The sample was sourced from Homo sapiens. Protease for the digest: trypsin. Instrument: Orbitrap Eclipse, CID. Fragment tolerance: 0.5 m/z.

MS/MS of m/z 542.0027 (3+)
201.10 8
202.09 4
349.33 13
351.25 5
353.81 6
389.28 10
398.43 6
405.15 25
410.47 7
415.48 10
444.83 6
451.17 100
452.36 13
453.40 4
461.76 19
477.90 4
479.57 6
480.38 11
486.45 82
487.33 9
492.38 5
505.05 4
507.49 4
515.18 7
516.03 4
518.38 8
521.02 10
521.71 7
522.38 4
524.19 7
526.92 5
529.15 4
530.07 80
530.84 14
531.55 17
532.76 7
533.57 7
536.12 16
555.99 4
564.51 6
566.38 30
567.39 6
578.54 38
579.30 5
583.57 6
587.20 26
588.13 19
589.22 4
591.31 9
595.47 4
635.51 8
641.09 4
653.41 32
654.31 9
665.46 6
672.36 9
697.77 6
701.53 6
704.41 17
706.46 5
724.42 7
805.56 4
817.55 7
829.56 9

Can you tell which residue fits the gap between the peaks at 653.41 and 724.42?
Taking the difference yields 71.01, in agreement with alanine (A), residue mass 71.04.

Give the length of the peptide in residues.
It contains 10 residues.

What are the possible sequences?
[TMTpro]-GILLQAASDK[TMTpro]
Est. probability: 99%

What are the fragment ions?
y5-H2O++ = 389.28, y5++ = 398.43, b5++ = 415.48, b6++ or y1 = 451.17, b7++ = 486.45, b8-H2O++ = 521.02, b8++ = 530.07, parent-H2O+++ = 536.12, y2 = 566.38, y2 isotope = 567.39, b9-H2O++ = 578.54, y3 = 653.41, y3 isotope = 654.31, b4 = 701.53, y4-H2O = 706.46, y4 = 724.42, b5 = 829.56

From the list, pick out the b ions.
b4, b5, b7 and b8.

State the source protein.
Kinesin-like protein KIF1A (KIF1A, Q12756), residues 1650 to 1659.

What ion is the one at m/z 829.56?
The ion at m/z 829.56 is b5, corresponding to the first 5 residues (GILLQ), charge 1+.